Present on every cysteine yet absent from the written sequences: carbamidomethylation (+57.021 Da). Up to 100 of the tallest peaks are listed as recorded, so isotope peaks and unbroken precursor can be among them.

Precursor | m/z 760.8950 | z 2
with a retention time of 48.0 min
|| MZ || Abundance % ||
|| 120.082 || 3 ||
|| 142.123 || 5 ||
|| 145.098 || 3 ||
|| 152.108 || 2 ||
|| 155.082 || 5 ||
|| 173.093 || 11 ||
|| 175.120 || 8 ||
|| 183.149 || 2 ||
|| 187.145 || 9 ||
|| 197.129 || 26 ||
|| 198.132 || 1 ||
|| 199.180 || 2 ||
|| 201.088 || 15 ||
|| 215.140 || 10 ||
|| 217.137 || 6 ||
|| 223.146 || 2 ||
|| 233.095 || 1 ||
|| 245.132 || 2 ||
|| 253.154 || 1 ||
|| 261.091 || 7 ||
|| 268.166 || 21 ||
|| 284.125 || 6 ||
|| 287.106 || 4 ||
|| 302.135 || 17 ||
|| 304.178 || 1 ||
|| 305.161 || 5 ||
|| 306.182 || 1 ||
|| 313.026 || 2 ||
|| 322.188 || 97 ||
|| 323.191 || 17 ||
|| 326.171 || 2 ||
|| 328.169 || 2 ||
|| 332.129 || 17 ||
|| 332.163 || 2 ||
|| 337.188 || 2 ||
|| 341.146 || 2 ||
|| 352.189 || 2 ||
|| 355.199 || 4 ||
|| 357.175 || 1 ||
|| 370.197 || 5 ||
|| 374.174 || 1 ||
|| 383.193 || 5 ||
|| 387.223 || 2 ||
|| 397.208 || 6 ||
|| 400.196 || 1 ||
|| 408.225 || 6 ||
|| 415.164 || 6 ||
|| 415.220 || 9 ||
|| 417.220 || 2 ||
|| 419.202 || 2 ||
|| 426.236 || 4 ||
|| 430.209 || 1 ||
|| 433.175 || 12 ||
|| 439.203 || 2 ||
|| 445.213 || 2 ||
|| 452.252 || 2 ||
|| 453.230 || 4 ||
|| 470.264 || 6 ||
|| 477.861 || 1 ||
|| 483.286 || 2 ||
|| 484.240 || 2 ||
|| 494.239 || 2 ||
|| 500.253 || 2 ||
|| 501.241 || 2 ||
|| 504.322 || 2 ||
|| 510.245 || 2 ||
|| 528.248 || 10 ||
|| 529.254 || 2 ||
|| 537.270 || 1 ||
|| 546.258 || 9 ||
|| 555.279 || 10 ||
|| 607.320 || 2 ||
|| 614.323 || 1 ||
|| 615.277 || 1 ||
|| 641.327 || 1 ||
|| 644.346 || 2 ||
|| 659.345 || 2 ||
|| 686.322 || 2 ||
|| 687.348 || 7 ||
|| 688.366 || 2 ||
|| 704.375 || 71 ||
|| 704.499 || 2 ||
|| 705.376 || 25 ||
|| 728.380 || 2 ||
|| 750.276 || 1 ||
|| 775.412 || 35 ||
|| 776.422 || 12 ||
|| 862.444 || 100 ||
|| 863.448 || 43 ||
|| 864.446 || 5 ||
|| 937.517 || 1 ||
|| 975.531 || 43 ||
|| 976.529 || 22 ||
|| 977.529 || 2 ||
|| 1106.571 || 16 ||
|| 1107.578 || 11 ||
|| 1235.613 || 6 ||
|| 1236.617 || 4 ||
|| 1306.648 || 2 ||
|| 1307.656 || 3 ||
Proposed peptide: LTAEMISAPLGDFR
Confidence: almost certain, 99%
Mods: none
Molecular formula: C67H109N17O21S
Calculated monoisotopic mass: 1519.7705 Da
Mass error: +3.3 ppm
Source protein: Cdc42 effector protein 4 (CDC42EP4, Q9H3Q1)
Position in protein: 22-35
Organism: Homo sapiens
Measured neutral mass: 1519.775 Da
Order taken from the database: L1-T2, G11-D12
Peak identities: y8 = 862.444, y2 = 322.188, y6 = 704.375, y9 = 975.531, y8 13C = 863.448, y7 = 775.412, b2-H2O = 197.129, y6 13C = 705.376, y9 13C = 976.529, b3-H2O = 268.166, int(AEM) = 332.129, int(TAE) = 302.135, y2 13C = 323.191, y10 = 1106.571, int(AE) = 201.088, y7 13C = 776.422, int(TAEM) = 433.175, y10 13C = 1107.578, int(TA) = 173.093, b5-H2O = 528.248, b2 = 215.140, a2 = 187.145, b4 = 415.220, b5 = 546.258, y1 = 175.120, y6-NH3 = 687.348, int(EM) = 261.091, b4-H2O = 397.208, int(TAE-H2O) = 284.125, int(MI-CO) = 217.137, y11 = 1235.613, int(TA-H2O) = 155.082, int(PLGD) = 383.193, y2-NH3 = 305.161, y8 13C2 = 864.446, y11 13C = 1236.617, immonium F = 120.082, int(TA-CO) = 145.098, y12 13C = 1307.656, y12 = 1306.648, int(MI) = 245.132, a4 = 387.223, int(MIS) = 332.163, b5-H2O 13C = 529.254, int(AEMI) = 445.213, y5 = 607.320, y3-H2O = 419.202, y4 = 494.239, b6 = 659.345, y9 13C2 = 977.529, y2-H2O = 304.178, int(EMI) = 374.174, b2-H2O 13C = 198.132, int(EM-CO) = 233.095

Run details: Species of origin: Homo sapiens. The experiment used HCD for fragmentation.